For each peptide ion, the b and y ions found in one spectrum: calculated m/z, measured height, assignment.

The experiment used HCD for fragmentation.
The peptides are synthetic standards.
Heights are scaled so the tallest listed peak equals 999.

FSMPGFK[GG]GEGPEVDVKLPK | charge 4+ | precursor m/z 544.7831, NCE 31
147.113	90	y1
235.108	360	b2
244.166	340	y2
292.710	150	y5(2+)
350.224	40	y6(2+)
357.250	110	y3
361.213	20	y10(3+)
366.148	10	b3
399.758	100	y7(2+)
463.201	10	b4
464.279	10	y8(2+)
485.345	90	y4
503.947	100	y13(3+)
512.805	270	y9(2+)
520.222	10	b5
541.316	340	y10(2+)
552.970	40	y14(3+)
571.977	30	y15(3+)
584.413	120	y5
604.328	999	y16(3+)
605.838	40	y11(2+)
634.348	270	y12(2+)
648.008	130	y17(3+)
667.291	20	b6
699.440	270	y6
755.417	50	y13(2+)
798.508	150	y7
828.951	30	y14(2+)
857.462	70	y15(2+)
905.989	260	y16(2+)
927.551	50	y8
1081.625	20	y10
1267.689	10	y12

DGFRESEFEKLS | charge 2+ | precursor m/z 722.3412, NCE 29
106.050	20	y1
219.134	110	y2
347.229	180	y3
411.175	10	b7(2+)
476.225	20	b4
476.271	10	y4
484.709	20	b8(2+)
549.230	30	b9(2+)
605.268	40	b5
613.278	110	b10(2+)
623.340	30	y5
664.828	70	y11(2+)
669.820	999	b11(2+)
692.300	50	b6
821.342	280	b7
968.411	310	b8
1097.453	909	b9
1225.548	160	b10

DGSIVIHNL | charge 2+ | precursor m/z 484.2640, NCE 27
132.102	50	y1
173.056	160	b2
246.145	60	y2
260.088	330	b3
298.182	20	y5(2+)
354.724	40	y6(2+)
373.172	110	b4
383.204	430	y3
398.240	30	y7(2+)
418.717	30	b8(2+)
472.240	80	b5
496.288	490	y4
585.324	20	b6
595.356	999	y5
708.440	240	y6
722.383	30	b7
795.472	120	y7
836.426	30	b8
852.494	40	y8